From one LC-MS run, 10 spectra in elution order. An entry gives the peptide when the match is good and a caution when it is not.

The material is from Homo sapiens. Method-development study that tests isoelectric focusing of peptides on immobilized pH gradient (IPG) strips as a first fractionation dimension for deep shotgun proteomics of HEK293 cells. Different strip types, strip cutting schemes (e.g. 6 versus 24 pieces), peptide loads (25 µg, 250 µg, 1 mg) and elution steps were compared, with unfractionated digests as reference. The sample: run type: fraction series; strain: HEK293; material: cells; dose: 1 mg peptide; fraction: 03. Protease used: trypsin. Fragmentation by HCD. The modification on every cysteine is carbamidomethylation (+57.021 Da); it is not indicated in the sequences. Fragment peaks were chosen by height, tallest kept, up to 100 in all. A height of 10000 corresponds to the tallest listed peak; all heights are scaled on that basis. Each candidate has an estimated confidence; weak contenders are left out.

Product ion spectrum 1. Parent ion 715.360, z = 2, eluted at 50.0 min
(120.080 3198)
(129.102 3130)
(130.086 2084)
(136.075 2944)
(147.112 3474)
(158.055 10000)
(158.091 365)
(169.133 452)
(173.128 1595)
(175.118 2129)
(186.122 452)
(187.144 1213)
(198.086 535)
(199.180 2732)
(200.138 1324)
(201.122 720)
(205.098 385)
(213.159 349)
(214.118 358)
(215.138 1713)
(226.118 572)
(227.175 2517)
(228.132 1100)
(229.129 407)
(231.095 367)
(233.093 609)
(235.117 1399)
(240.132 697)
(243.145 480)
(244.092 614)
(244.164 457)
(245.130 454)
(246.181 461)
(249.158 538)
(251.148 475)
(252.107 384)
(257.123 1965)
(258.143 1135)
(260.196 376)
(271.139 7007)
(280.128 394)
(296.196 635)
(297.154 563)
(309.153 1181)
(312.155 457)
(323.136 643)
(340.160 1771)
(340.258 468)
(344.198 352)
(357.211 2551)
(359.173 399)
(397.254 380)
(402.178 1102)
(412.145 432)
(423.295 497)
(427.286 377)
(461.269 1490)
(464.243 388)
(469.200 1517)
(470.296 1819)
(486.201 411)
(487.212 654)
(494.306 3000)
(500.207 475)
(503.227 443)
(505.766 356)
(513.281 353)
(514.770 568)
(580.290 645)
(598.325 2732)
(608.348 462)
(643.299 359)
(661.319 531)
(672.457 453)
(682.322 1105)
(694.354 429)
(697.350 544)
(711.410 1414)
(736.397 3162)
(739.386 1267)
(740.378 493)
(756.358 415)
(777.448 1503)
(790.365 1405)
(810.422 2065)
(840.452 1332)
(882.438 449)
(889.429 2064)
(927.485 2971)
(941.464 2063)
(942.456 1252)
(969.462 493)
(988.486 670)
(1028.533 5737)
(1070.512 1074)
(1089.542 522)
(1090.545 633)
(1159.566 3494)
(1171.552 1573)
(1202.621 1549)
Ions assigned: 129.10 y1-H2O, 130.09 y1-NH3, 147.11 y1, 158.06 b1, 243.15 a2, 246.18 y2, 271.14 b2, 402.18 b3, 461.27 y4, 464.24 y8++, 486.20 b4-NH3, 503.23 b4, 505.77 y9-H2O++, 514.77 y9++, 580.29 y10++, 598.33 y5, 711.41 y6, 840.45 y7, 927.49 y8, 1028.53 y9, 1159.57 y10
Call: (+43.01)-NLMTSEIHNTVK - fairly high, 90%
Mods: carbamylation on the N-terminus; Elemental formula: C59H100N18O21S; Bonds covered: 10 of 11; Protein's organism: Homo sapiens; Observed mass: 1428.705 Da

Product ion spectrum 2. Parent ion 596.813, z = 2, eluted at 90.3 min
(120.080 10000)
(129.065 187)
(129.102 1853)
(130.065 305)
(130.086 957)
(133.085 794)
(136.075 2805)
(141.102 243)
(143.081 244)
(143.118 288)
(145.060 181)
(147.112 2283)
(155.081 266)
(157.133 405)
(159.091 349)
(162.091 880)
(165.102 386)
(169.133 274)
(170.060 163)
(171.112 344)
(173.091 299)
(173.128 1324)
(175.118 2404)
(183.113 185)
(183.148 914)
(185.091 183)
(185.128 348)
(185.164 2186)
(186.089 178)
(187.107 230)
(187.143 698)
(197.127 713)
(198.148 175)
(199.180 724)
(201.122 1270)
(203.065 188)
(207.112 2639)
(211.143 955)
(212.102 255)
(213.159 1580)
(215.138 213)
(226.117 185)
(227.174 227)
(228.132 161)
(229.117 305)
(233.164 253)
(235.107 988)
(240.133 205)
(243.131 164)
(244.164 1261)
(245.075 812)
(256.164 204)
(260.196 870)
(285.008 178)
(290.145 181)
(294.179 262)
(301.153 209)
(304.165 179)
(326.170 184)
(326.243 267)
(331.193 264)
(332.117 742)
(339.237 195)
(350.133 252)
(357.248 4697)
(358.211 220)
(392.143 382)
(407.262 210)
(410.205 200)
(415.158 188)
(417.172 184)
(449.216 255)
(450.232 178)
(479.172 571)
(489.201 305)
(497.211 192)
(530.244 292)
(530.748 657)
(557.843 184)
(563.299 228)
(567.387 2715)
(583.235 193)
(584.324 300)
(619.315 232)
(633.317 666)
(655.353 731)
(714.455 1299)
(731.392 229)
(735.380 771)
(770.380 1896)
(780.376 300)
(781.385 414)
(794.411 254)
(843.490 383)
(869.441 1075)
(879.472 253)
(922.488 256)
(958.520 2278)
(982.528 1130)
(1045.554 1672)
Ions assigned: 120.08 imm(F), 129.10 y1-H2O, 130.09 y1-NH3, 147.11 y1, 183.15 int(PL-CO), 203.07 int(SD), 207.11 a2, 211.14 int(PL), 235.11 b2, 245.08 int(DQ(+0.98)), 260.20 y2, 339.24 y3-H2O, 350.13 b3, 357.25 y3, 358.21 int(FPL), 392.14 int(DQ(+0.98)F), 479.17 b4, 567.39 y5, 714.46 y6, 843.49 y7, 958.52 y8, 1045.55 y9
Call: FSDQ(+0.98)FPLPLK - high, 99%
Mods: deamidation on Q4; Elemental formula: C58H85N11O16; Bonds covered: 8 of 9; Protein's organism: Homo sapiens; Observed mass: 1191.611 Da

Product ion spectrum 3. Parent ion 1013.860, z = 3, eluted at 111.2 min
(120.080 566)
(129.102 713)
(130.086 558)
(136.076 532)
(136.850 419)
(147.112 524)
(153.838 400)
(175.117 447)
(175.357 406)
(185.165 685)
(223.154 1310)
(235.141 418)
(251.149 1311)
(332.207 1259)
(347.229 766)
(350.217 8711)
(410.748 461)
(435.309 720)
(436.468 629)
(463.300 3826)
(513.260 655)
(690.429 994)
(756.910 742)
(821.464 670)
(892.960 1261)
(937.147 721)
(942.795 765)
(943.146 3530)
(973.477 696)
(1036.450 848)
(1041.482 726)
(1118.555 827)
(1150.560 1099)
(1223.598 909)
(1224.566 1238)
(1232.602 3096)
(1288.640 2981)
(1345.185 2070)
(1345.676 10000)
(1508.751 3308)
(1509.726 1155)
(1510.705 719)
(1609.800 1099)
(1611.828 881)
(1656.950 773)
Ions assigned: 129.10 y1-H2O, 130.09 y1-NH3, 136.08 imm(Y), 147.11 y1, 185.17 a2, 223.15 int(HI-CO), 251.15 int(HI), 332.21 b3-H2O, 347.23 y3, 350.22 b3, 435.31 a4, 463.30 b4, 690.43 b6, 756.91 b14-H2O++, 821.46 b7, 1223.60 y22-NH3++, 1288.64 y23++, 1345.19 y24++, 1345.68 y12, 1508.75 y13, 1609.80 y14
Call: LVHILNMVTGTIHTYPVTEDESLQSLK with an M+1 precursor - fairly high, 90%
Mods: none; Elemental formula: C135H220N34O43S; Bonds covered: 9 of 26; Protein's organism: Homo sapiens; Observed mass: 3038.558 Da (M+1 peak)

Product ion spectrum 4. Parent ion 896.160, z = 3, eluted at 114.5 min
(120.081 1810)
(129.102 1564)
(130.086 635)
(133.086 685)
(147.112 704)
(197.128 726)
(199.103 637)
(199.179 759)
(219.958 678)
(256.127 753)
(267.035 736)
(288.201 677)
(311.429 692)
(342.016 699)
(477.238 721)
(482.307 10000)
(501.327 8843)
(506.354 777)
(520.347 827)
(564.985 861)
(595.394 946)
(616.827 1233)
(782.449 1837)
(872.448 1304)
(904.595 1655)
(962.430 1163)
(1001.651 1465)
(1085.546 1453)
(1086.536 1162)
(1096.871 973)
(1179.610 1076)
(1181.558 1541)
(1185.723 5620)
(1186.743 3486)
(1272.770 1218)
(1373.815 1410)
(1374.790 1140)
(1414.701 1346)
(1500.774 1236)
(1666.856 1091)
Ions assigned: 197.13 int(PV), 288.20 y2, 482.31 y4, 501.33 y9++, 520.35 int(PPVLI), 595.39 y5, 782.45 b7, 904.60 y8, 1001.65 y9, 1085.55 b10, 1185.72 y11, 1272.77 y12, 1373.82 y13, 1414.70 b13
Call: IRDNLGISTDN(+0.98)LTSPSPPVLIPPLR - medium, 75%; IRDNLGISTDNLTSPSPPVLIPPLR with an M+1 precursor - very low, 5%; IRDN(+0.98)LGISTDNLTSPSPPVLIPPLR - very low, 5%
Protein's organism: Homo sapiens; Observed mass: 2685.458 Da

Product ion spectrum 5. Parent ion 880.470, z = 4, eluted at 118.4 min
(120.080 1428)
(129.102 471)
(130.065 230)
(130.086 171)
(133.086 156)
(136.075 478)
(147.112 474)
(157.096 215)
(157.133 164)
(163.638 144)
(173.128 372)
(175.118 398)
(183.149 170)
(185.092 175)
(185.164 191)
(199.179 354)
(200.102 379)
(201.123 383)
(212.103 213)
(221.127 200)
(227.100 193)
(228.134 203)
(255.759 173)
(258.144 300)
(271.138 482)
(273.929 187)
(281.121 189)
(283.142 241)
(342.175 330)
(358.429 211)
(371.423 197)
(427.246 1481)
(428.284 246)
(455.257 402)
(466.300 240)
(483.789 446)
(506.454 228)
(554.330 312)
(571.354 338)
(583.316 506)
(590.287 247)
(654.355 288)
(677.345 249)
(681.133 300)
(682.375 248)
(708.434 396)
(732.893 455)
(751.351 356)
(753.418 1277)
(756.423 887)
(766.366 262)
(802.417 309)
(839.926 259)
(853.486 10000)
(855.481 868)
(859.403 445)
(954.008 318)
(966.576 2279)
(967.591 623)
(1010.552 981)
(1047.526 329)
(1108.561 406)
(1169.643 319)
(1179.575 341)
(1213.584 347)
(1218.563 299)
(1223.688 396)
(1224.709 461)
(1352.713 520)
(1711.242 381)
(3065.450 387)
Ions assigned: 157.10 int(PS-CO), 173.13 int(SL-CO), 175.12 y1, 185.09 int(PS), 200.10 b2, 201.12 int(SL), 212.10 int(GGP), 228.13 int(VQ), 258.14 int(AVS), 271.14 b3, 342.18 b4, 427.25 y8++, 455.26 b5, 483.79 y9++, 554.33 y5-NH3, 571.35 y5, 583.32 b6, 654.36 b7, 682.38 y6-NH3, 753.42 b8, 756.42 y7, 853.49 y8, 966.58 y9, 1010.55 b11, 1223.69 y12
Call: AQAALQAVSAVQSGSLALSGGPSNEGTVLPGQSPVLR with an M+1 precursor - fairly high, 85%
Mods: none; Elemental formula: C150H253N45O52; Bonds covered: 14 of 36; Protein's organism: Homo sapiens; Observed mass: 3517.851 Da (M+1 peak)

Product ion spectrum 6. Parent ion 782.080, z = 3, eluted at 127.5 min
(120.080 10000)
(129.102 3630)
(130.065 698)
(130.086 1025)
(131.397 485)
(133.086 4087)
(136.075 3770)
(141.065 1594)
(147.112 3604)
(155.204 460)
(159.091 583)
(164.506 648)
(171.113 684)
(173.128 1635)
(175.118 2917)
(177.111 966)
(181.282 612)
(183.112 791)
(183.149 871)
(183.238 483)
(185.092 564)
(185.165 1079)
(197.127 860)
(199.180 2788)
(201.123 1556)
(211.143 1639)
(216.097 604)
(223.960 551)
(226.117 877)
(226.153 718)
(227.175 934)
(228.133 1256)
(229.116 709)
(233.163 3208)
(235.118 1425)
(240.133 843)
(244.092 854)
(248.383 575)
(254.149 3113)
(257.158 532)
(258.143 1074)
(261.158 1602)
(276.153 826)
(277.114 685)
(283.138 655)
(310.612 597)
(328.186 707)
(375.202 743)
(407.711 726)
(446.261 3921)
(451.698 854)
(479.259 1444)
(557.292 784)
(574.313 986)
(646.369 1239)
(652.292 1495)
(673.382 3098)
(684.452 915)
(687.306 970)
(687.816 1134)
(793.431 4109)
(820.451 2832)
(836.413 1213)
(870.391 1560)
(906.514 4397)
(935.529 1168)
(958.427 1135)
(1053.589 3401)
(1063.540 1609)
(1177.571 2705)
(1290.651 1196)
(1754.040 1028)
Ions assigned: 120.08 imm(F), 129.10 y1-H2O, 130.07 y2-NH3++, 130.09 y1-NH3, 147.11 y1, 171.11 int(GL), 183.15 int(LP-CO), 199.18 int(LL-CO), 211.14 int(LP), 216.10 int(DQ-CO), 227.18 int(LL), 228.13 int(LN), 233.16 a2, 235.12 int(PH), 244.09 int(DQ), 258.14 y2-H2O, 261.16 b2, 276.15 y2, 328.19 y6-H2O++, 375.20 int(FLN), 446.26 y4, 557.29 y5-NH3, 574.31 y5, 673.38 y6, 793.43 b7, 820.45 y7, 906.51 b8, 1053.59 b9, 1063.54 y9, 1177.57 y10, 1290.65 y11
Call: FLPHGQLLFLNDQFVQGLEK with an M+1 precursor - fairly high, 85%
Mods: none; Elemental formula: C111H167N27O29; Bonds covered: 12 of 19; Protein's organism: Homo sapiens; Observed mass: 2343.218 Da (M+1 peak)

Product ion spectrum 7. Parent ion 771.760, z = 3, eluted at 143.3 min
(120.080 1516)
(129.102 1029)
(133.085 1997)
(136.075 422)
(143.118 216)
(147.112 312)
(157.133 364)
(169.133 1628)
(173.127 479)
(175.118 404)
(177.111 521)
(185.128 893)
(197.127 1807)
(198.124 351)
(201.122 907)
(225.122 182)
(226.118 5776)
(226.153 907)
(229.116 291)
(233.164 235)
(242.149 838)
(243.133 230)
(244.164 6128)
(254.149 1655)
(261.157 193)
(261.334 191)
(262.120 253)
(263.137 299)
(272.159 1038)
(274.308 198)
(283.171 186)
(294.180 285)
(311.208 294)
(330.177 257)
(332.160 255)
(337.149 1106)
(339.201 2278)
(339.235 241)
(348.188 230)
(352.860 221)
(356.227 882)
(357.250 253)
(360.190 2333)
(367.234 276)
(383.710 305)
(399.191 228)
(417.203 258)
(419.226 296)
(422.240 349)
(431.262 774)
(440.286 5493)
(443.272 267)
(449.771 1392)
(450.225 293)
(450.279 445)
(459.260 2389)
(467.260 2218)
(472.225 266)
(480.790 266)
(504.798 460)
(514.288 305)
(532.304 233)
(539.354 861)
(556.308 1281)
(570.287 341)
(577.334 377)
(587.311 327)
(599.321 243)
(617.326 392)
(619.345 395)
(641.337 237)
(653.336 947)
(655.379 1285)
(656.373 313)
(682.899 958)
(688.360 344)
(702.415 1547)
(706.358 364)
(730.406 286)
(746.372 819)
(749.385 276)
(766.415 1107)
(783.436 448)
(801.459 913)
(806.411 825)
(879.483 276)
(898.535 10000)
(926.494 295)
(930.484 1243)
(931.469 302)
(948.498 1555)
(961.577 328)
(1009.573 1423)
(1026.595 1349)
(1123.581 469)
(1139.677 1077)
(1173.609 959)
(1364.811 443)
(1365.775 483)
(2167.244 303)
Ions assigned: 120.08 imm(F), 129.10 y1-H2O, 136.08 imm(Y), 147.11 y1, 157.13 a2, 169.13 int(PV-CO), 173.13 int(SL-CO), 185.13 b2, 197.13 int(PV), 198.12 int(PQ-CO), 201.12 int(SL), 225.12 int(LE-H2O), 226.12 int(PQ), 226.15 y2-H2O, 233.16 int(LF-CO), 242.15 int(QI), 243.13 int(LE), 244.16 y2, 254.15 b3-H2O, 261.16 int(LF), 263.14 int(VY), 272.16 b3, 294.18 int(PVP), 330.18 int(SLF-H2O), 339.20 int(PQI), 348.19 int(SLF), 360.19 int(PVY), 367.23 b4-H2O, 419.23 int(ASLF), 440.29 y4, 449.77 y8++, 459.26 int(PVYV), 467.26 int(PQIQ), 539.35 y5, 556.31 int(PVYVP), 619.35 b6, 655.38 int(PVYVPV), 682.90 y12++, 688.36 b7-H2O, 702.42 y6, 898.54 y8, 930.48 b9-H2O, 948.50 b9, 1009.57 y9-NH3, 1026.60 y9, 1139.68 y10, 1173.61 b11
Call: LASLFSSLEPQIQPVYVPVPK with an M+1 precursor - medium, 80%; LASLFSSLEPQ(+0.98)IQPVYVPVPK - very low, 10%
Deamidation and a 13C precursor both add about 1 Da.
Protein's organism: Homo sapiens; Observed mass: 2312.258 Da (M+1 peak)

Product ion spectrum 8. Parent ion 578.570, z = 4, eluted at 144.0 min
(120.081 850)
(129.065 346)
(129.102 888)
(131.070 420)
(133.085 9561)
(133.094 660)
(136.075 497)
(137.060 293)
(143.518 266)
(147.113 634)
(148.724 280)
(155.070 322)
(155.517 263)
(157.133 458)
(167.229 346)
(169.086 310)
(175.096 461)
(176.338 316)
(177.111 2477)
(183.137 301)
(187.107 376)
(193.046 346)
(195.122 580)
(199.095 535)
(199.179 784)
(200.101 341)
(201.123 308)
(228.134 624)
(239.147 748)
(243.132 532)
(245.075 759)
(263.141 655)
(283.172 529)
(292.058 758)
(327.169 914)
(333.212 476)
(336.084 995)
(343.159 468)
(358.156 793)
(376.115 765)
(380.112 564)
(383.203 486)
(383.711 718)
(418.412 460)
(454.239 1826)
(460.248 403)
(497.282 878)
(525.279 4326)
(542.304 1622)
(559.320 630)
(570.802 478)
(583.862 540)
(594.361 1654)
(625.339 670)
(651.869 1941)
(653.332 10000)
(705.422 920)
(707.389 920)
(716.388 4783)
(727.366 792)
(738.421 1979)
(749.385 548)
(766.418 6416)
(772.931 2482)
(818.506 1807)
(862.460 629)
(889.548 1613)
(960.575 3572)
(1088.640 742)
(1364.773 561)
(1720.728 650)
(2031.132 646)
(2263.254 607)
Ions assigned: 120.08 imm(F), 129.10 y1-H2O, 147.11 y1, 187.11 int(SV), 200.10 int(AQ), 228.13 int(VQ), 243.13 int(LE), 245.08 int(ED), 263.14 b5++, 327.17 b6++, 333.21 y3, 343.16 int(DVQ), 358.16 int(LED), 383.20 b3, 383.71 b7++, 454.24 b4, 497.28 a5, 525.28 b5, 559.32 y5-H2O, 594.36 y11++, 625.34 a6, 651.87 y12++, 653.33 b6, 705.42 y6, 707.39 y13-H2O++, 716.39 y13++, 738.42 a7, 749.39 b7-NH3, 766.42 b7, 772.93 y14++, 818.51 y7, 862.46 b8-NH3, 889.55 y8, 960.58 y9, 1088.64 y10
Call: RPEAAQLLEDVQAALKPFSVK with an M+1 precursor - fairly high, 90%
Mods: none; Elemental formula: C104H172N28O31; Bonds covered: 15 of 20; Protein's organism: Homo sapiens; Observed mass: 2310.251 Da (M+1 peak)

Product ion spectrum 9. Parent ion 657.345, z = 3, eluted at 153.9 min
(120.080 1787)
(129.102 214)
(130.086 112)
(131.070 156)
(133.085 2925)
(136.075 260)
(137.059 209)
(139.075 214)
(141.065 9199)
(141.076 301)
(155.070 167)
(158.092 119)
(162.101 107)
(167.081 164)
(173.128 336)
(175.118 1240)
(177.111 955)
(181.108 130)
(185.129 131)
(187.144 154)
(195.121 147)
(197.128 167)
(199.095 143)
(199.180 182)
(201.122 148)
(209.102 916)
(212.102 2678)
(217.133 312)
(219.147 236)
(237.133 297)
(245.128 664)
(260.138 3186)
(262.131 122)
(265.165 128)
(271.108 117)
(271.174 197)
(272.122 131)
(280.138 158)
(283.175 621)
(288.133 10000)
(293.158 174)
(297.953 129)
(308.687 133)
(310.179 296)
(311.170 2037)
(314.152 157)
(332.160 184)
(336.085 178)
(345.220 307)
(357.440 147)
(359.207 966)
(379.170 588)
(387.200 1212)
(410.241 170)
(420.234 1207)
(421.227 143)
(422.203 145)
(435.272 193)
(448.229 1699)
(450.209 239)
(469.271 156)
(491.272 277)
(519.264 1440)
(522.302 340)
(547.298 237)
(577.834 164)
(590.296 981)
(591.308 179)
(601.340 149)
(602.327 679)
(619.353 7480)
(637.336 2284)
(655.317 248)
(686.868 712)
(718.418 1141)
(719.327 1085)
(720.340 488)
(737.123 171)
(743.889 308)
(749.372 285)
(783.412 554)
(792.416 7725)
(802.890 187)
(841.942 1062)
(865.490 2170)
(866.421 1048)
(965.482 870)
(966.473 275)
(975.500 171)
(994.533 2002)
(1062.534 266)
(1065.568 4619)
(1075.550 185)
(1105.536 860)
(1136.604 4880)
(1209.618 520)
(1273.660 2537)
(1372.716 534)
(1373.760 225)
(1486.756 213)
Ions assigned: 120.08 imm(F), 141.07 b1, 158.09 y1-NH3, 175.12 y1, 181.11 int(HA-CO), 197.13 int(VP), 209.10 int(HA), 212.10 int(PN), 237.13 int(VH), 260.14 a2, 271.17 y2-NH3, 272.12 int(AAE), 280.14 int(HAA), 288.13 b2, 310.18 y5++, 311.17 int(VPN), 332.16 int(PSF), 359.21 a3, 387.20 b3, 410.24 int(VPNV), 435.27 y3, 448.23 int(PNVH), 519.26 int(PNVHA), 522.30 y4, 601.34 y5-H2O, 602.33 y5-NH3, 619.35 y5, 637.34 y11++, 686.87 y12++, 718.42 y6, 743.89 y13++, 783.41 y14-H2O++, 792.42 y14++, 841.94 y15++, 865.49 y7, 994.53 y8, 1065.57 y9, 1105.54 b10, 1136.60 y10, 1273.66 y11
Call: (+43.01)-PFVPNVHAAEFVPSFLR - high, 99%
Mods: carbamylation on the N-terminus; Elemental formula: C94H136N24O23; Bonds covered: 15 of 16; Protein's organism: Homo sapiens; Observed mass: 1969.013 Da

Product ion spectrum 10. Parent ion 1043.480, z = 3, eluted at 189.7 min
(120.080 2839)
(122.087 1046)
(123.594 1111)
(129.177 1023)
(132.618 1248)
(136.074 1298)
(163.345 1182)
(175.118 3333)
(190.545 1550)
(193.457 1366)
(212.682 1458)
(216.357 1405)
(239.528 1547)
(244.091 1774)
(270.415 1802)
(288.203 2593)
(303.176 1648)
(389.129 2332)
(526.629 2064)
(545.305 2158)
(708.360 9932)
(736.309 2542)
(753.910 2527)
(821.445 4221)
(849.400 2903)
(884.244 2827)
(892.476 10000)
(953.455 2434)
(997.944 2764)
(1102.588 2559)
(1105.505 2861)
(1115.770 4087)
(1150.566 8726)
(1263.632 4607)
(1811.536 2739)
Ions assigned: 136.07 imm(Y), 175.12 y1, 244.09 int(GAD), 288.20 y2, 389.13 b4, 545.31 y4, 708.36 y5, 736.31 b7, 821.45 y6, 849.40 b8, 892.48 y7, 1150.57 y9, 1263.63 y10
Call: TGDDYIAIGADEEELGSQ(+0.98)IEEAIYQEIR - medium, 65%; TGDDYIAIGADEEELGSQIEEAIYQEIR with an M+1 precursor - very low, 25%
Deamidation and a 13C precursor both add about 1 Da.
Protein's organism: Homo sapiens; Observed mass: 3127.418 Da